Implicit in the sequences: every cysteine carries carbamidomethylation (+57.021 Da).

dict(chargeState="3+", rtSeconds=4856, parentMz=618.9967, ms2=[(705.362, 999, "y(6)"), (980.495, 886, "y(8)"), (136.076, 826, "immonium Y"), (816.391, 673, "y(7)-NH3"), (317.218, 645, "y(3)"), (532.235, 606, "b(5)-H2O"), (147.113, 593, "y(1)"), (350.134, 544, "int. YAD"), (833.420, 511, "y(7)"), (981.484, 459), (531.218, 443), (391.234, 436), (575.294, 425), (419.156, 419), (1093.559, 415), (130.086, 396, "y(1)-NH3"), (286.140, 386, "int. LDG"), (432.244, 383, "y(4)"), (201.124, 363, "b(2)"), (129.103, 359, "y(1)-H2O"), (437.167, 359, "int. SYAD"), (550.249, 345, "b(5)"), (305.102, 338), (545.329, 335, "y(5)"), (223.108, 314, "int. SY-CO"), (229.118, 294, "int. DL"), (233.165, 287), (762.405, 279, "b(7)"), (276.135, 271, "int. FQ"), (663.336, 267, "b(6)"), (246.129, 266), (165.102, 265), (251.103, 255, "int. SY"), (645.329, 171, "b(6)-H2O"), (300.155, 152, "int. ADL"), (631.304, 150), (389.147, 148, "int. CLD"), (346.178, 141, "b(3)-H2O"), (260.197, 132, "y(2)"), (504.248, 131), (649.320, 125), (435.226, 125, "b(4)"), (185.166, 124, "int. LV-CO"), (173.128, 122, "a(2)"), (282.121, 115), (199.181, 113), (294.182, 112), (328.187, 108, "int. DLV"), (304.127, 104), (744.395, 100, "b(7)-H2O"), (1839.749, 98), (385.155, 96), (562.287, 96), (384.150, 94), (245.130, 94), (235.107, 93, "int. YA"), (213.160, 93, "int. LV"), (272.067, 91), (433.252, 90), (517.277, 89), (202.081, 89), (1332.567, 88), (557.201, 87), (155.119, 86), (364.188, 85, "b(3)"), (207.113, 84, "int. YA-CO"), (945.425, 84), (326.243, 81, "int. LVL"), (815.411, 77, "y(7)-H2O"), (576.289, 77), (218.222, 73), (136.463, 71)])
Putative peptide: LSYADLVLFQCLDGLK
Certainty: 99%
Alternatives: none
Theoretical neutral mass: 1853.9597 Da; Precursor mass error: +4.6 ppm; Explained intensity: 68%; Cleavages seen: 14 of 15; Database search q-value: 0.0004; Species: Sordaria macrospora; Observed mass: 1853.968 Da

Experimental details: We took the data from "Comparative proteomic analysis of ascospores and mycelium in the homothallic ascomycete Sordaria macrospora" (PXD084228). The biological source of the sample is Sordaria macrospora. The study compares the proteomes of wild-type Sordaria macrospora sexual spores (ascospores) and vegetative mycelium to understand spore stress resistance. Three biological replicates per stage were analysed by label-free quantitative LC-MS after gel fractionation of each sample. Conditions of this sample: genotype: wild type; medium: SWG medium. Proteolysis was carried out with trypsin. Acquisition: HCD on Q Exactive HF.